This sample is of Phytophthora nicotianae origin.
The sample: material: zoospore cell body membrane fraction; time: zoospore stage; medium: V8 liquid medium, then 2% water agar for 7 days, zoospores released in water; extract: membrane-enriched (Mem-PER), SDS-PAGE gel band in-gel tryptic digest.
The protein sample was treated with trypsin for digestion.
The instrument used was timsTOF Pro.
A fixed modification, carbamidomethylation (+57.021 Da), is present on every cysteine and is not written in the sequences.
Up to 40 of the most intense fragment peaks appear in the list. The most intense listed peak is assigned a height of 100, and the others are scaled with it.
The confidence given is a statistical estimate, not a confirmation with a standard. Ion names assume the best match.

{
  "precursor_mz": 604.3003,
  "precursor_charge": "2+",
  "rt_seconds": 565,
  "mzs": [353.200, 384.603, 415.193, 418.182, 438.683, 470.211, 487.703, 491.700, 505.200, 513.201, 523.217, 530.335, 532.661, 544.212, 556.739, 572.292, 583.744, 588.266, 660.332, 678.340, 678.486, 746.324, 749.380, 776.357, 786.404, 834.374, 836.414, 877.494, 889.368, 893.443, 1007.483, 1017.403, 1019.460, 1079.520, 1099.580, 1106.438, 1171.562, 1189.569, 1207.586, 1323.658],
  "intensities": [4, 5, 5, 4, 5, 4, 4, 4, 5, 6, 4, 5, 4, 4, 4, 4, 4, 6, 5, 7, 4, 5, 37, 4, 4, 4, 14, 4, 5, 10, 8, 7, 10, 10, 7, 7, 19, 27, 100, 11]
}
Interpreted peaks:
| m/z | ion |
|---|---|
| 678.340 | y6 |
| 749.380 | y7 +A |
| 836.414 | y8 +S |
| 893.443 | y9 +G |
| 1007.483 | y10 +N |
| 746.324 | b8 |
| 660.332 | y6-H2O |
Top hit: LSNGSAESSLSR 0.99
Calculated mass: 1206.5840 Da
Explained intensity: 22%
Bonds covered: 6 of 11
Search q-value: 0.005
Measured neutral mass: 1206.586 Da